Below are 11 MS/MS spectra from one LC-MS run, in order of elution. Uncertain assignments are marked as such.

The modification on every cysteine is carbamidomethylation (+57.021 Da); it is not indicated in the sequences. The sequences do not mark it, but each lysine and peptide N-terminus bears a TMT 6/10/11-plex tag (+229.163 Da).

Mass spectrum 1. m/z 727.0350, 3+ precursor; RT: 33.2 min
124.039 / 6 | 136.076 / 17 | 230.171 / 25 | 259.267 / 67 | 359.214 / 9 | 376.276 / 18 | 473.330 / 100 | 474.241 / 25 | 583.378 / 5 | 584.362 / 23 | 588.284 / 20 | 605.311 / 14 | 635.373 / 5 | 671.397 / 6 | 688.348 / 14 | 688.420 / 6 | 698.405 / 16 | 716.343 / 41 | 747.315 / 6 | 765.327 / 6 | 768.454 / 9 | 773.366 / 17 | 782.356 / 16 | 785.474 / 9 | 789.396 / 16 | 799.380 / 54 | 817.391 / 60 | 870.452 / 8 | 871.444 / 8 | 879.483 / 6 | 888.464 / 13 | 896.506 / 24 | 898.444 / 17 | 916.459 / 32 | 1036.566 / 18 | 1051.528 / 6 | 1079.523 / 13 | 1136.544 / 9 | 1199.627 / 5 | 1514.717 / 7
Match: not identified

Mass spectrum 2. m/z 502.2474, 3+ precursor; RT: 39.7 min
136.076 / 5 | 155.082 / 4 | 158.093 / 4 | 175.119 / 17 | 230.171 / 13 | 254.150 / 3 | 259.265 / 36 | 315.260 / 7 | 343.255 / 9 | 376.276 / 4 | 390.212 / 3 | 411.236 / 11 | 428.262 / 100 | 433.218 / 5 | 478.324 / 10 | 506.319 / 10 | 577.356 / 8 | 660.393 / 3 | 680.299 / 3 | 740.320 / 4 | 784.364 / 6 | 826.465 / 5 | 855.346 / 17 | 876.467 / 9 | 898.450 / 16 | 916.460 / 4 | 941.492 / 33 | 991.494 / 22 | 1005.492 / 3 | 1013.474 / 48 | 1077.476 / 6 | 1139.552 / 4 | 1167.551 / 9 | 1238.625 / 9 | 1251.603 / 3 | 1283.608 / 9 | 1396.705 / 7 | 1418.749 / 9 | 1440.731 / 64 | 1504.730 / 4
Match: LYAM[Oxidation]TDDPGVR + a sodium ion in place of a proton (+21.982 Da) (site open) [90%]
Protein's organism: Bacillus subtilis
Ion assignments:
136.08,immonium Y
158.09,y1-17
175.12,y1
230.17,whole tag
254.15,PGV internal
315.26,a1
343.26,b1
411.24,y4-17
428.26,y4
478.32,a2
506.32,b2
577.36,b3
660.39,b4-64
680.30,y6
898.45,b6-64
1013.47,b7-64
1077.48,b7
1167.55,b9-64
1504.73,p

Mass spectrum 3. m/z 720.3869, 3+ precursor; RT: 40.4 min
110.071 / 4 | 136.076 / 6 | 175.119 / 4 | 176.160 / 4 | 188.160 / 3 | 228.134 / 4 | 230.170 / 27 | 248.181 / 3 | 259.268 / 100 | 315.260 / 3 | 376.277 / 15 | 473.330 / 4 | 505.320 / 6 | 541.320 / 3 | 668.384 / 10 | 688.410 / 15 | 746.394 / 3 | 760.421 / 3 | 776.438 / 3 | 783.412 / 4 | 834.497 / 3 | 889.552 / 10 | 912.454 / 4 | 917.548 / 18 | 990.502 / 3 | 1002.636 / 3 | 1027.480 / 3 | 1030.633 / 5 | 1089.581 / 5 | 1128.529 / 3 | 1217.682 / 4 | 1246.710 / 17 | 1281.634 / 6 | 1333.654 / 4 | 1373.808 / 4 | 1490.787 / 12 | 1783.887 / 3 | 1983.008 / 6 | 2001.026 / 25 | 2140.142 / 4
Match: NKSELTDEDYEK isolated at M+1 [99%]
Cleavages seen: 8 of 11
Protein's organism: Bacillus subtilis
Ion assignments:
136.08,immonium Y
230.17,whole tag
376.28,y1
505.32,y2
668.38,y3
783.41,y4
889.55,a4
912.45,y5
917.55,b4
1002.64,a5
1027.48,y6
1030.63,b5
1128.53,y7
1246.71,b7
1490.79,b9

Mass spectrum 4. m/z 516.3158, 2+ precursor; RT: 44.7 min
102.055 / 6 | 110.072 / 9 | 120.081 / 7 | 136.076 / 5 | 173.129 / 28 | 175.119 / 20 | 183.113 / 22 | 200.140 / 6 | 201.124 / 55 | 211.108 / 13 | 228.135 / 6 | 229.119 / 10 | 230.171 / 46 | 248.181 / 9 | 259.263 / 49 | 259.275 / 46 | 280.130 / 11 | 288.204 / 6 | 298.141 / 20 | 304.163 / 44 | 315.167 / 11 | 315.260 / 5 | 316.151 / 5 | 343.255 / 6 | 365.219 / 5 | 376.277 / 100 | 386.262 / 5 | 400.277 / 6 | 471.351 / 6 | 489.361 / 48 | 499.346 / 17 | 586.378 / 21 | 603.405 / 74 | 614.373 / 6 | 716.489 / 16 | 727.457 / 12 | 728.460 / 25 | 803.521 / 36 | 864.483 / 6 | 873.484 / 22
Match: LGVIDER isolated at M+1 [70%]; or another sequence or form [30%]
Ion assignments:
102.06,immonium E
175.12,y1
230.17,whole tag
304.16,y2
315.26,a1
343.26,b1
400.28,b2
471.35,a3
499.35,b3
727.46,b5
728.46,b5 isotope

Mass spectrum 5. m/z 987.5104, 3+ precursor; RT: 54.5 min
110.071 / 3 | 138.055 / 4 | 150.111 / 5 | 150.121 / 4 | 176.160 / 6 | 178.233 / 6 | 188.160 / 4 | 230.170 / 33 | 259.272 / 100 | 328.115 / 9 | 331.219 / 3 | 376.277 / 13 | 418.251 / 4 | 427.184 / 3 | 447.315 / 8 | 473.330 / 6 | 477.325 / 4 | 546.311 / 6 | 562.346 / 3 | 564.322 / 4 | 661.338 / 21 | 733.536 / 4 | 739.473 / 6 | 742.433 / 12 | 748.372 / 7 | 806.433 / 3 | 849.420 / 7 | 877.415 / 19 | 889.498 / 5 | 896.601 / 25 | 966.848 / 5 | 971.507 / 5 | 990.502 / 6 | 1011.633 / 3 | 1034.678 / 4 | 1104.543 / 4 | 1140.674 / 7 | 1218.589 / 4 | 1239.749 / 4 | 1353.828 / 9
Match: TSQN[Deamidated]SELNNM[Oxidation]QDLVEDYKK [98%]
Mass error: +1.4 ppm
Cleavages seen: 15 of 18
Protein's organism: Homo sapiens
Ion assignments:
230.17,whole tag
331.22,b1
376.28,y1
418.25,b2
546.31,b3
661.34,b4
733.54,y2
748.37,b5
849.42,a6
877.42,b6
896.60,y3
990.50,b7
1011.63,y4
1104.54,b8
1140.67,y5
1218.59,b9
1239.75,y6

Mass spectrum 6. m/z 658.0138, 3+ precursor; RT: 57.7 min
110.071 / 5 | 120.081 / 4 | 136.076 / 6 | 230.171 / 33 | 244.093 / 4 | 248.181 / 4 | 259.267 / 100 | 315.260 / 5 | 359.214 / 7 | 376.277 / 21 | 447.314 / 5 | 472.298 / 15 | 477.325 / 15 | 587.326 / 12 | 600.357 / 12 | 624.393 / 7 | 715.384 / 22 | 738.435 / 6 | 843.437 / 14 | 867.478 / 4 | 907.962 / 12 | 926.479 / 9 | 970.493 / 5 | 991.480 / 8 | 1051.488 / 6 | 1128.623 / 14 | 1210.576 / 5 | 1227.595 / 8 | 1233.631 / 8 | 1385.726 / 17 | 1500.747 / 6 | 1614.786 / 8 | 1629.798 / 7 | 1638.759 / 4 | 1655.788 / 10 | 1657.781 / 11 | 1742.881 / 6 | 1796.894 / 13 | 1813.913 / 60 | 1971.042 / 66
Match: IEDQEANPLYTAK with a sodium ion in place of a proton (+21.982 Da) (unlocalised) [90%]
Protein's organism: Bacillus subtilis
Ion assignments:
136.08,immonium Y
230.17,whole tag
315.26,a1
376.28,y1
447.31,y2
472.30,b2
587.33,b3
715.38,b4
1051.49,b7
1385.73,y10
1500.75,y11
1629.80,y12

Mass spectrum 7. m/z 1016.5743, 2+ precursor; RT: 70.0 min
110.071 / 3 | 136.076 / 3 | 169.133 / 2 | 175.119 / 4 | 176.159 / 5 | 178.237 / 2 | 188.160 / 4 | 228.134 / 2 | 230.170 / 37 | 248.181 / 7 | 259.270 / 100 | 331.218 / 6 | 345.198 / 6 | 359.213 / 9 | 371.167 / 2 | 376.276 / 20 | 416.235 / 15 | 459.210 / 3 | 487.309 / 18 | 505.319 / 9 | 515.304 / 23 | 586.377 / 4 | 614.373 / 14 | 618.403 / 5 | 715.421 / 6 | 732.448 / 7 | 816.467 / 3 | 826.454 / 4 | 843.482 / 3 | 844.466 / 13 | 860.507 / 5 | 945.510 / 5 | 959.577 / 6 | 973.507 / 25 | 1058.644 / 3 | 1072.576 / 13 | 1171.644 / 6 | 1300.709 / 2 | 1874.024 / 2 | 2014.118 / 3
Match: EGVVTEEVVQNIEK isolated at M+1 [99%]
Cleavages seen: 13 of 13
Protein's organism: Bacillus subtilis
Ion assignments:
228.13,VQ internal
230.17,whole tag
331.22,a1
359.21,b1
376.28,y1
416.24,b2
459.21,VTEE internal
487.31,a3
505.32,y2
515.30,b3
586.38,a4
614.37,b4
618.40,y3
715.42,b5
732.45,y4
816.47,a6
826.45,b6-18
843.48,y5-17
844.47,b6
860.51,y5
945.51,a7
959.58,y6
973.51,b7
1058.64,y7
1072.58,b8
1171.64,b9

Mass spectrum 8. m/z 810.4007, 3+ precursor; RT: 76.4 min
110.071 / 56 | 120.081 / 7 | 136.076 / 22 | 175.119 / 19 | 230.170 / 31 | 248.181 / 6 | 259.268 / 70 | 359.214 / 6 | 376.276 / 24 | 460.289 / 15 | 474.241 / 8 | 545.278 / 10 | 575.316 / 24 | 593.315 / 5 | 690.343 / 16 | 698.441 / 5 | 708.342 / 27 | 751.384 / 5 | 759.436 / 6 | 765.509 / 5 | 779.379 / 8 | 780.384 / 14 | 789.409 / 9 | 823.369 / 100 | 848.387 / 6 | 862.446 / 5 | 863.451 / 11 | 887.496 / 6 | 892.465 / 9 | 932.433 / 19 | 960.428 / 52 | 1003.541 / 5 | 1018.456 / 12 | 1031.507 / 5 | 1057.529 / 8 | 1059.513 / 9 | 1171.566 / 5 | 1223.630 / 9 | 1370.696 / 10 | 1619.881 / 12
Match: EDAYDHVFGYTIVN[Deamidated]DITAR [99%]
Mass error: +2.2 ppm
Cleavages seen: 14 of 18
Protein's organism: Bacillus subtilis
Ion assignments:
110.07,immonium H
120.08,immonium F
136.08,immonium Y
175.12,y1
230.17,whole tag
359.21,b1
460.29,y4
474.24,b2
545.28,b3
575.32,y5
690.34,y6
708.34,b4
789.41,y7
823.37,b5
932.43,a6
960.43,b6
1003.54,y9
1223.63,y11
1370.70,y12

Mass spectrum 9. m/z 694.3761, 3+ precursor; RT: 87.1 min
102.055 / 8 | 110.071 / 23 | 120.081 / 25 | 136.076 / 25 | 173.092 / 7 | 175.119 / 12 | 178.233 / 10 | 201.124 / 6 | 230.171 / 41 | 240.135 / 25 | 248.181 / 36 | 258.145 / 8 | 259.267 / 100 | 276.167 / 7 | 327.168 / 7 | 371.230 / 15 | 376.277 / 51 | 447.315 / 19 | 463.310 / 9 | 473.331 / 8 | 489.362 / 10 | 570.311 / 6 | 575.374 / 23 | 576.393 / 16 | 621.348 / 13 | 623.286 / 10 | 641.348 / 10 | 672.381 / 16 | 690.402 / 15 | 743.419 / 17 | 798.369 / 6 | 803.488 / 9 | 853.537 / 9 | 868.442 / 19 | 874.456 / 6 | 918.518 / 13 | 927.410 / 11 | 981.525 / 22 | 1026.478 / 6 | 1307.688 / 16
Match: DVLDAMEADSNISLK isolated at M+2 [90%]
Cleavages seen: 6 of 14
Protein's organism: Bacillus subtilis
Ion assignments:
102.06,immonium E
230.17,whole tag
376.28,y1
489.36,y2
576.39,y3
672.38,b4
743.42,b5
874.46,b6

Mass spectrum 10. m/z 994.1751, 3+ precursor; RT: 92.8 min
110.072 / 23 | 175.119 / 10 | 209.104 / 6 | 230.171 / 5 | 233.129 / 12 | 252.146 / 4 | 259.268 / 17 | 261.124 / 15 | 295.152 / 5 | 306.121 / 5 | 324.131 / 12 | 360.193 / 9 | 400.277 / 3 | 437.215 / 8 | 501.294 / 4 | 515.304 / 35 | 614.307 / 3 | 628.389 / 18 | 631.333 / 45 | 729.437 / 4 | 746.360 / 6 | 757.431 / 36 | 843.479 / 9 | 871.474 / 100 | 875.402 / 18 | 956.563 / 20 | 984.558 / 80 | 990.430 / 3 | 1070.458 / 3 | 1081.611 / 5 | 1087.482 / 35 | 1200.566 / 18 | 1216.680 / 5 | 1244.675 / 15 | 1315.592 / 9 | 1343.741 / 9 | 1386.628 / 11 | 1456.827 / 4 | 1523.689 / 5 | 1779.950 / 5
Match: GLDIENLPYVIHADIPDEDGYVHR isolated at M+1 [99%]
Cleavages seen: 19 of 23
Protein's organism: Bacillus subtilis
Ion assignments:
110.07,immonium H
175.12,y1
209.10,HA internal
230.17,whole tag
233.13,PY-28 internal
261.12,PY internal
295.15,y2-17
324.13,HAD internal
360.19,PYV internal
400.28,b2
437.22,IHAD internal
515.30,b3
614.31,y5-17
628.39,b4
631.33,y5
729.44,a5
746.36,y6
757.43,b5
843.48,a6
871.47,b6
875.40,y7
956.56,a7
984.56,b7
990.43,y8
1070.46,y9-17
1081.61,b8
1087.48,y9
1200.57,y10
1216.68,a9
1244.68,b9
1315.59,y11
1343.74,b10
1386.63,y12
1456.83,b11
1523.69,y13
1779.95,b14

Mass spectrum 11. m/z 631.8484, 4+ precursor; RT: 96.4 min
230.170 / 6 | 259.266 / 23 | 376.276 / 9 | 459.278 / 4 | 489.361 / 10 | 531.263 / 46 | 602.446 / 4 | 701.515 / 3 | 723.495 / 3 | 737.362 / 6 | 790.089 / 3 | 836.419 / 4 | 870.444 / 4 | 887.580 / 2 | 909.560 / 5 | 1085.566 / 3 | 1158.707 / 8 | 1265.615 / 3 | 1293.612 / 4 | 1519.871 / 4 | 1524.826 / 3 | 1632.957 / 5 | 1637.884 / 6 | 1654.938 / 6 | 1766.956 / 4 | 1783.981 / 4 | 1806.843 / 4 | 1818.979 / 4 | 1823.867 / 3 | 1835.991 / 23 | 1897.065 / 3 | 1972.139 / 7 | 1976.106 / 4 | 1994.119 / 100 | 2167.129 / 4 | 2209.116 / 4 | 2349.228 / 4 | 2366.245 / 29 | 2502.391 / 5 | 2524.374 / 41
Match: EGDPLEIFVDRDGEVILK with a sodium ion in place of a proton (+21.982 Da); the site is not settled [90%]
Protein's organism: Bacillus subtilis
Ion assignments:
230.17,whole tag
376.28,y1
489.36,y2
531.26,b3
602.45,y3
701.52,y4
887.58,y6
1158.71,y8
1519.87,y11
1632.96,y12
1766.96,y13-17
1783.98,y13
1806.84,b14-17
1823.87,b14
1897.07,y14
1976.11,y15-18
1994.12,y15
2524.37,p

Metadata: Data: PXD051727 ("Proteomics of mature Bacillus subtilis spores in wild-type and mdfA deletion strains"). organism=Bacillus subtilis PY79. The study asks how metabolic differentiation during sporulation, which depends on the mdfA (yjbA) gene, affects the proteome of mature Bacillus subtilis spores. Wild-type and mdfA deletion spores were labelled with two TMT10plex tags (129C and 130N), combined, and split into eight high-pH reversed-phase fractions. Experimental condition: strain: PY79; material: mature spores; extract: high pH reversed-phase peptide fraction; fraction: 2. Proteins were digested with trypsin. Mass spectrometer used: Orbitrap Fusion.